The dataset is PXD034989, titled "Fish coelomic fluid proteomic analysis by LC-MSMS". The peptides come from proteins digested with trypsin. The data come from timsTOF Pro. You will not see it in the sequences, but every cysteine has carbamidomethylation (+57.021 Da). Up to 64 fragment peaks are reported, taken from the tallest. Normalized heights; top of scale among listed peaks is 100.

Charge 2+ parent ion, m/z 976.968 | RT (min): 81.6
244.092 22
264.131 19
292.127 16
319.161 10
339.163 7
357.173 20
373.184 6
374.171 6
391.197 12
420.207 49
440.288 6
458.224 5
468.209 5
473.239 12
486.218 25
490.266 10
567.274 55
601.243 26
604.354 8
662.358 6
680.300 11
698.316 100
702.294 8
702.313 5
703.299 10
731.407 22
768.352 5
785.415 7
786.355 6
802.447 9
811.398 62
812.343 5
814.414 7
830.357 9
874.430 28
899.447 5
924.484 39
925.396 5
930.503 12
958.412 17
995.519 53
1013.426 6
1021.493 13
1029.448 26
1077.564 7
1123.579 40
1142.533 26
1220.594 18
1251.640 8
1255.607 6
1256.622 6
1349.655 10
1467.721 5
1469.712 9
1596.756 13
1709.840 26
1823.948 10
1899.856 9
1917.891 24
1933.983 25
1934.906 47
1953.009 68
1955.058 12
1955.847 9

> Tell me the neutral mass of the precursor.
The expression (m/z − 1.00728) × 2 evaluates to 1951.921 Da.

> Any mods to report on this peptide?
No.

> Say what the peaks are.
- b2, 244.092
- y3, 319.161
- b3-18, 339.163
- b3, 357.173
- y4, 420.207
- a4, 458.224
- b4-18, 468.209
- b4, 486.218
- y5, 567.274
- b5, 601.243
- y6-18, 680.300
- y6, 698.316
- b6, 702.294
- y7, 811.398
- b7-18, 812.343
- b7, 830.357
- y8, 924.484
- b8, 958.412
- y9, 995.519
- b9, 1029.448
- y10, 1123.579
- b10, 1142.533
- y11, 1251.640
- b11, 1255.607
- y13, 1467.721
- y14, 1596.756
- y15, 1709.840

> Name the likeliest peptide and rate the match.
NELEDTQQAIIMFTDGK
Posterior probability: 0.99

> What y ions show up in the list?
y3, y4, y5, y6, y7, y8, y9, y10, y11, y13, y14 and y15.

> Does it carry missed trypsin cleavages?
No site was missed.

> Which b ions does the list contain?
b2, b3, b4, b5, b6, b7, b8, b9, b10 and b11.